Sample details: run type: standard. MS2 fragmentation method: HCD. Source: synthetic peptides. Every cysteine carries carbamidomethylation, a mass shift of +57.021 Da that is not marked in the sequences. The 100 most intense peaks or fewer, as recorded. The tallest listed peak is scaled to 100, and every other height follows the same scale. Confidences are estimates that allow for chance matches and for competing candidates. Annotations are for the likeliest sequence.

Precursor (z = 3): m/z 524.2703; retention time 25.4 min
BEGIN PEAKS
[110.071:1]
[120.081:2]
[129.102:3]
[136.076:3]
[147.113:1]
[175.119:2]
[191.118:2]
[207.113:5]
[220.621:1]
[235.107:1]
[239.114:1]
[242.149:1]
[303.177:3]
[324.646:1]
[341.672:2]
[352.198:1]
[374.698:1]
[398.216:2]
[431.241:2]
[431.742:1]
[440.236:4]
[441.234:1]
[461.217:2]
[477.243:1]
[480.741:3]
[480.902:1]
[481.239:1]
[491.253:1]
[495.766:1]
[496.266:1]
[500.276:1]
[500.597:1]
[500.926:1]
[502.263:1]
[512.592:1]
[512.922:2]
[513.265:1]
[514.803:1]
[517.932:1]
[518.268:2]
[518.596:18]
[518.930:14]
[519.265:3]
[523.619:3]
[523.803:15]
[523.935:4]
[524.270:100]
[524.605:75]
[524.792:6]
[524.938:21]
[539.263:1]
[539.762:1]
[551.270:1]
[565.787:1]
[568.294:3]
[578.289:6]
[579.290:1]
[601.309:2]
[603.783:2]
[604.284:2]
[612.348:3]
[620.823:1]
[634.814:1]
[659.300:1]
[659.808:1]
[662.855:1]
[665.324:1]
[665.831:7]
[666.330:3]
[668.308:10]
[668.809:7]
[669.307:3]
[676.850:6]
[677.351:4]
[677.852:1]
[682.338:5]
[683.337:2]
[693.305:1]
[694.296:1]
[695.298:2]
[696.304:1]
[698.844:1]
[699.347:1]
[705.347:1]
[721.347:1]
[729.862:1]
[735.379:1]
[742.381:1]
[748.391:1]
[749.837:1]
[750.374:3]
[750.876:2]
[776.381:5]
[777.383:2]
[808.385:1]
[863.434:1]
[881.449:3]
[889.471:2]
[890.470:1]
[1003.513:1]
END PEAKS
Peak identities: 175.119 -> y1, 303.177 -> y2, 440.236 -> y3, 220.621 -> y3^2, 568.294 -> y4, 682.338 -> y5, 341.672 -> y5^2, 398.216 -> y6^2, 477.243 -> y8^2, 676.850 -> y11^2, 750.374 -> y12^2, 705.347 -> b6, 776.381 -> b7, 889.471 -> b8, 1003.513 -> b9, 502.263 -> b9^2, 634.814 -> b11^2, 698.844 -> b12^2, 551.270 -> y4-NH3, 191.118 -> a2, 677.351 -> a6, 748.391 -> a7, 518.268 -> prec-H2O^3, 518.596 -> prec-NH3^3, 524.270 -> prec^3, 110.071 -> imm(H), 120.081 -> imm(F), 518.930 -> prec-NH3^3 13C, 519.265 -> prec-NH3^3 13C2, 524.605 -> prec^3 13C, 524.938 -> prec^3 13C2, 683.337 -> y5 13C, 699.347 -> b12^2 13C, 750.876 -> y12^2 13C, 777.383 -> b7 13C, 890.470 -> b8 13C
Matches:
- AFGRWSALNQHQR, probability 99%
Formula: C69H103N25O18; Monoisotopic mass: 1569.7913 Da; Observed mass: 1569.789 Da